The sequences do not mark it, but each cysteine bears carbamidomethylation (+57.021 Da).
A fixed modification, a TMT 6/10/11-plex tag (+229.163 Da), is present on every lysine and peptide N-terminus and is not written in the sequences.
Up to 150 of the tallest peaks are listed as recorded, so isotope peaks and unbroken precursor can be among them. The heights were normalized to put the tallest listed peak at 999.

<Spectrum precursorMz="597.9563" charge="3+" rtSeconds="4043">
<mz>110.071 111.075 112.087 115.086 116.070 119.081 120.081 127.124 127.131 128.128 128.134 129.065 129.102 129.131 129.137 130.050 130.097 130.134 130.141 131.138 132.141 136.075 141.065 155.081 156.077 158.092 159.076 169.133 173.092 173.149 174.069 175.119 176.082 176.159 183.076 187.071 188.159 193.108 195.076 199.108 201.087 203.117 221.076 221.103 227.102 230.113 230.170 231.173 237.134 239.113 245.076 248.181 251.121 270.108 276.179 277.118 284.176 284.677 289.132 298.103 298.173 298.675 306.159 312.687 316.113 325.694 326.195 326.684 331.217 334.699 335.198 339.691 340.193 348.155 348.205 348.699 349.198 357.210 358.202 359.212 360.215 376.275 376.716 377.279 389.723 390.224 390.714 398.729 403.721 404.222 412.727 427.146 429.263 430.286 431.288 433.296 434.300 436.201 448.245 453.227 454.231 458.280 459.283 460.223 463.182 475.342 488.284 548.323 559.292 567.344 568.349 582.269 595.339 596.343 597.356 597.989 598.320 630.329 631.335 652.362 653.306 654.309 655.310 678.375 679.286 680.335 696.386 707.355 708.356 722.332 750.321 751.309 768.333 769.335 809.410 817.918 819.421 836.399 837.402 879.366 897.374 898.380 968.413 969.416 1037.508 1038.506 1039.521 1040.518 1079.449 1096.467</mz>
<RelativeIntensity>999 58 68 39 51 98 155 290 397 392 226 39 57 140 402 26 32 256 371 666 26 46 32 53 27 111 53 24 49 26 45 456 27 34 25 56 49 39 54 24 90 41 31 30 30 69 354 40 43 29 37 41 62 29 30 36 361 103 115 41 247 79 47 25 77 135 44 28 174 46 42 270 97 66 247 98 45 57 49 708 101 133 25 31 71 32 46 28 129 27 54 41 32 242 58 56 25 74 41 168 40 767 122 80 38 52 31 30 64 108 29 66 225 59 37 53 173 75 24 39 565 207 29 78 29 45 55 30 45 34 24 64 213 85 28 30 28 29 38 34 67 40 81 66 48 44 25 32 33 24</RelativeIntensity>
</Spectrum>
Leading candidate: EVHTQAEN(deam)AEFMR 99%
Modifications: deamidation on N8 | Elemental formula: C73[13C]4H119N20[15N]O26S | Bonds covered: 12 of 12 | From protein: Heme oxygenase 1 (HMOX1, P09601) | Residues: 23-35 | Measured neutral mass: 1790.847 Da
Peak annotations:
y1 +R: 175.119
y2 +M: 306.159
y3 +F: 453.227
y4 +E: 582.269
y5 +A: 653.306
y6 +N(deam): 768.333
y7 +E: 897.374
y8 +A: 968.413
y9 +Q: 1096.467
b1 +E: 359.212
b2 +V: 458.280
b3 +H: 595.339
b3^2+: 298.173
b4 +T: 696.386
b4^2+: 348.699
b5^2+ +Q: 412.727
b6^2+ +A: 448.245
y1-17: 158.092
y2-17: 289.132
y3-17: 436.201
y6-18: 750.321
y6-17: 751.309
y7-18: 879.366
y9-17: 1079.449
b4-18: 678.375
b4-18^2+: 339.691
b5-18^2+: 403.721
a1: 331.217
a2: 430.286
a3: 567.344
int. N(deam)A-28: 159.076
int. AE-28: 173.092
int. AE-18: 183.076
int. N(deam)A: 187.071
int. AE: 201.087
int. HT-18: 221.103
int. TQ: 230.113
int. VH: 237.134
int. HT: 239.113
int. EN(deam): 245.076
int. EF: 277.118
int. AEN(deam)-18: 298.103
int. AEN(deam): 316.113
int. AEF: 348.155
int. N(deam)AEF: 463.182
immonium H: 110.071
immonium R-17: 112.087
immonium F: 120.081
intact tag: 230.170
reporter: 127.124
reporter: 127.131
reporter: 128.128
reporter: 128.134
reporter: 129.131
reporter: 129.137
reporter: 130.134
reporter: 130.141
reporter: 131.138
immonium H M+1: 111.075
reporter M+1: 132.141
intact tag M+1: 231.173
b3^2+ M+1: 298.675
b4-18^2+ M+1: 340.193
b4^2+ M+1: 349.198
b1 M+1: 360.215
b5-18^2+ M+1: 404.222
a2 M+1: 431.288
y3 M+1: 454.231
b2 M+1: 459.283
a3 M+1: 568.349
b3 M+1: 596.343
y5 M+1: 654.309
y5 M+2: 655.310
y6 M+1: 769.335
y7 M+1: 898.380
y8 M+1: 969.416

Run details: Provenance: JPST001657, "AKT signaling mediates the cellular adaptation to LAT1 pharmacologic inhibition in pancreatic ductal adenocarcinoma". Sample source (organism): Homo sapiens. Cell lysates digested, labelled with tandem mass tags, phosphopeptides enriched by immobilized metal affinity chromatography (stepwise elution fractions); LC-MS/MS on a Q Exactive with MS2-based TMT quantitation. Recorded for this sample: strain: MIA PaCa-2; material: cells. Digestion: trypsin. Spectra were acquired on Q Exactive.